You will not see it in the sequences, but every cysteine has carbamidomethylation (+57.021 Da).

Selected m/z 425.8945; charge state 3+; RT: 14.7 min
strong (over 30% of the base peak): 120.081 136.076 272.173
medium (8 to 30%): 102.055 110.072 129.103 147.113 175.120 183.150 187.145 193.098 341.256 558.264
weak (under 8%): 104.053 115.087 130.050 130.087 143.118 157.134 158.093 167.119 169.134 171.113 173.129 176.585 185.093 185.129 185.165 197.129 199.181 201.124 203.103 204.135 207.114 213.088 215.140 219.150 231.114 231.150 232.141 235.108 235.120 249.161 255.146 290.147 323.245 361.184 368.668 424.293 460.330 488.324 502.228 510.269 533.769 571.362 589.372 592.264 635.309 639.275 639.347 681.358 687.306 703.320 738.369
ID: KIVFTEGNDPR [very strong]
Modified residues: none; Elemental formula: C56H90N16O18; Monoisotopic mass: 1274.6619 Da; Precursor error: -0.2 ppm; Bond coverage: 6 of 10; Observed mass: 1274.662 Da; Order not fixed by the main ion series: K1-V3, G7-D9
Explained peaks: imm E 102.06; imm F 120.08; y1-17 158.09; y1 175.12; internal DP-28 185.09; internal DP 213.09; y2-17 255.15; y2 272.17; b3-18 323.25; b3 341.26; a4 460.33; b4 488.32; y5 558.26; b5-18 571.36; b5 589.37; y6 687.31

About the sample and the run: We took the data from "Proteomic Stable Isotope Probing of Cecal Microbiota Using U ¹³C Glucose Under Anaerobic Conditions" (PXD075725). Conditions of this sample: organism: mouse cecal microbiota; treatment: 100% U-13C glucose labelling; medium: deoxygenated M9 medium with 0.3 g/L sodium thioglycolate; setting: anaerobic incubation. The sample was digested using trypsin. Instrument: Orbitrap Fusion Lumos, HCD.